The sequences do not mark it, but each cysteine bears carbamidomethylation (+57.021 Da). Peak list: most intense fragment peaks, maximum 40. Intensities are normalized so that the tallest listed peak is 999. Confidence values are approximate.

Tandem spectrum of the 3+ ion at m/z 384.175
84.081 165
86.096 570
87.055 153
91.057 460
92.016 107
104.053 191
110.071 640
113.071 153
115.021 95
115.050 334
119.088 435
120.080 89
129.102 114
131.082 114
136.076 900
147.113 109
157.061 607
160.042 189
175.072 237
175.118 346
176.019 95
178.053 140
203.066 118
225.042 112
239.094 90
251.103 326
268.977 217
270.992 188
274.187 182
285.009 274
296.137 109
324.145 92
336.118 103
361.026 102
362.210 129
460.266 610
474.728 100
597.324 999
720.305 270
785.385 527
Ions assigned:
m/z 175.12: y1 +R
m/z 274.19: y2 +V
m/z 460.27: y3 +W
m/z 597.32: y4 +H
m/z 785.39: y6 +GM
m/z 474.73: y7++ +Y
m/z 203.07: b2 +SD
m/z 175.07: a2
m/z 324.15: int. HW
m/z 336.12: int. DYG
m/z 104.05: M immonium
m/z 110.07: H immonium
m/z 136.08: Y immonium
Possible sequences: {"SDYGMHWVR": "confident, 99%"}
PTMs: none; Calculated mass: 1149.5026 Da; Cleavages seen: 6 of 8; Neutral mass: 1149.503 Da; Cleavage: one end was not made by the enzyme; Order not shown by the fragments: S1-D2, G4-M5

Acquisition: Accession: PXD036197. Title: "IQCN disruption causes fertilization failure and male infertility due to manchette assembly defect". The sample was taken from Mus musculus. Conditions of this sample: strain: C57BL/6J; material: testis; time: 8 weeks of age; extract: calmodulin immunoprecipitation eluate. The proteins had been digested by trypsin. The instrument was Q Exactive HF. Fragments with a clear isotope pattern were recalculated as singly charged ions.